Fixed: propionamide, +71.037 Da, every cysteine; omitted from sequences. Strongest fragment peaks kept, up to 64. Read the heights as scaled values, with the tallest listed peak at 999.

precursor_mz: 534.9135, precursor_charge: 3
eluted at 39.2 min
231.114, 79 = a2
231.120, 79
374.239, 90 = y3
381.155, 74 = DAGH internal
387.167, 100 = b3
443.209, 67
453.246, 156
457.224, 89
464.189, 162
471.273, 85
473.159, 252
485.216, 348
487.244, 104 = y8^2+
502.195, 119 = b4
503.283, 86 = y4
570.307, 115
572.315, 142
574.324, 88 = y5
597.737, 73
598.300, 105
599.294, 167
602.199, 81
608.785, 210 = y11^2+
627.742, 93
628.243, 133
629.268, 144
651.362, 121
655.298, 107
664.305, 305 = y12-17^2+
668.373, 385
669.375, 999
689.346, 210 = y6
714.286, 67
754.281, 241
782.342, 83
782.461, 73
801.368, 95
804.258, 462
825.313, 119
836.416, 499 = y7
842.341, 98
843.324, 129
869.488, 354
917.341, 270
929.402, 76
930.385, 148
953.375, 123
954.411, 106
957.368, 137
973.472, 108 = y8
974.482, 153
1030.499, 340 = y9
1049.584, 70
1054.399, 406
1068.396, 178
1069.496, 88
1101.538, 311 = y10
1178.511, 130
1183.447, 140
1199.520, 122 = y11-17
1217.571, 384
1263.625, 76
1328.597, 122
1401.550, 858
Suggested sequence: (-17.03)-QFQDAGHFDAENIK
Certainty: 99%
Other possibilities: none close
Elemental formula: C71H99N19O24 | Precursor error: +4.8 ppm | Explained intensity: 24% | Cleavages seen: 9 of 13 | Source protein: Spectrin alpha chain, non-erythrocytic 1 (SPTAN1, Q13813) | Residues the ladder does not order: Q1-Q3, N12-K14

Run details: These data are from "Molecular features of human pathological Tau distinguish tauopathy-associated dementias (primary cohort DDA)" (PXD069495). The specimen is from Homo sapiens. The sample: material: cerebral cortex; clinical group: chronic traumatic encephalopathy; extract: sarkosyl-insoluble fraction. Cleaved with trypsin. Measured on timsTOF Pro.